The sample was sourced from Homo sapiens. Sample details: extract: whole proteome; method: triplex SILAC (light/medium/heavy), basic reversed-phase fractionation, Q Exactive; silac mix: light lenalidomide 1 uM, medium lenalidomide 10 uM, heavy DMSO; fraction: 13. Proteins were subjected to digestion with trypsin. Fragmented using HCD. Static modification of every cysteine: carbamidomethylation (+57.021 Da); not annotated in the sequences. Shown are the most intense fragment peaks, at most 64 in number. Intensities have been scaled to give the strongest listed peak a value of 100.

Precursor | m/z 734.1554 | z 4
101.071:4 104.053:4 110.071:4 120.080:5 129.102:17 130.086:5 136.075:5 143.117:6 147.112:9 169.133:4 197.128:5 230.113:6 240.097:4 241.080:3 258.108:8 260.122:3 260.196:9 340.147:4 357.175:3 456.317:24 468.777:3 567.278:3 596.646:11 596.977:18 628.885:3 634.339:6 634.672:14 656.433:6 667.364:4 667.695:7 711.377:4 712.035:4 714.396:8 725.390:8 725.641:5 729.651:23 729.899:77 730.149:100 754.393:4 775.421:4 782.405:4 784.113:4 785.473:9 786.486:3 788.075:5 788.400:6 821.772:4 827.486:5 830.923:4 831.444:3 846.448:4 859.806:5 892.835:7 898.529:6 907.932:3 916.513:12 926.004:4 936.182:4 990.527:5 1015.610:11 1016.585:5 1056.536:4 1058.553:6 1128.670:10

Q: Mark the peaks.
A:
147.112	y1 +K
260.196	y2 +L
456.317	y4 +PV
656.433	y6 +TV
785.473	y7 +E
916.513	y8 +M
1128.670	y10 +IV
628.885	y11²⁺ +K
926.004	y16²⁺
990.527	y17²⁺ +E
859.806	y22³⁺
892.835	y23³⁺ +V
258.108	b2 +QE
357.175	b3 +V
129.102	y1-H2O
130.086	y1-NH3
240.097	b2-H2O
241.080	b2-NH3
340.147	b3-NH3
567.278	b5-H2O
468.777	b8-H2O²⁺
101.071	a1
230.113	a2
729.651	precursor-H2O⁴⁺
729.899	precursor-NH3⁴⁺
169.133	int. VP-CO
197.128	int. VP
104.053	Imm-M
110.071	Imm-H
730.149	precursor-NH3⁴⁺ 13C

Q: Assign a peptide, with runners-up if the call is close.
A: QEVIDKLKEEAEQHKIVMETVPVLK, 0.99

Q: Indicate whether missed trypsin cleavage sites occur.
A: The count is 3, after K6, K8 and K15.

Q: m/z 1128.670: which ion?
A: That peak, m/z 1128.670, is y10: the last 10 residues (IVMETVPVLK), charge 1+.

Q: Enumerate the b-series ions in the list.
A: b2 and b3.

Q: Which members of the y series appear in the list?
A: y1, y2, y4, y6, y7, y8, y10, y11, y16, y17, y22 and y23.